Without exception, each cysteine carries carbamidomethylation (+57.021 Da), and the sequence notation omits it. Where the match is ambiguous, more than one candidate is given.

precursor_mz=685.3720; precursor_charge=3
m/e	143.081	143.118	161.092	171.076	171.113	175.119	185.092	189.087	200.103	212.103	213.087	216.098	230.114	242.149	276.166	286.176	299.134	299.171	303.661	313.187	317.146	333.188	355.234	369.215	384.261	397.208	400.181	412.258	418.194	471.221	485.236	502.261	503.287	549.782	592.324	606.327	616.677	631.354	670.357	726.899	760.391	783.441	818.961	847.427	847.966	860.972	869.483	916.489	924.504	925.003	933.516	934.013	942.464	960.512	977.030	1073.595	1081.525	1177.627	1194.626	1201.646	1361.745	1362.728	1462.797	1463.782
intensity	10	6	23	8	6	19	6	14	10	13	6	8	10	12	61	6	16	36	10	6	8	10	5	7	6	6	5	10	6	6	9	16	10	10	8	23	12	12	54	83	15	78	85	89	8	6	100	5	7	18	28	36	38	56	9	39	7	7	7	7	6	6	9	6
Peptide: TSQTALLQLRPNQTPETR - 99%
Chemical formula: C86H148N28O30 | Theoretical neutral mass: 2053.0916 Da | Error: +1.2 ppm | Intensity explained: 66% | Bond coverage: 13 of 17 | Taxon: Streptococcus mutans | Measured neutral mass: 2053.094 Da | Order not shown by the fragments: P11-T14, P15-E16
Fragment matches: y15++ 869.483, y14++ 818.961, y12++ 726.899, y13++ 783.441, y2+ 276.166, y11++ 670.357, y8+ 942.464, y16++ iso1 934.013, y16++ 933.516, y10++ 606.327, a2+ 161.092, y1+ 175.119, y16-NH3++ 925.003, b3-H2O+ 299.134, y4+ 502.261, b2+ 189.087, PN internal 212.103, LQ internal 242.149, y9++ 549.782, QT internal 230.114, y4-NH3+ 485.236, y17++ 977.030, SQ internal 216.098, b3+ 317.146, b2-H2O+ 171.076, y10-NH3+ 1194.626, y16-H2O++ 924.504, b5-H2O+ 471.221, TAL internal 286.176, y15-NH3++ 860.972, b4+ 418.194, LLQ internal 355.234, b4-H2O+ 400.181

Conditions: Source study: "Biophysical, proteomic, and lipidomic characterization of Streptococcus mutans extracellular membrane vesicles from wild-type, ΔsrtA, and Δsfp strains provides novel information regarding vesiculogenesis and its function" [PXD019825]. Sample from Streptococcus mutans serotype C. Sample conditions: material: cytoplasmic membrane; medium: Terleckyj defined medium; genotype: wild type. Proteins were proteolysed with trypsin. Data were collected on Q Exactive HF.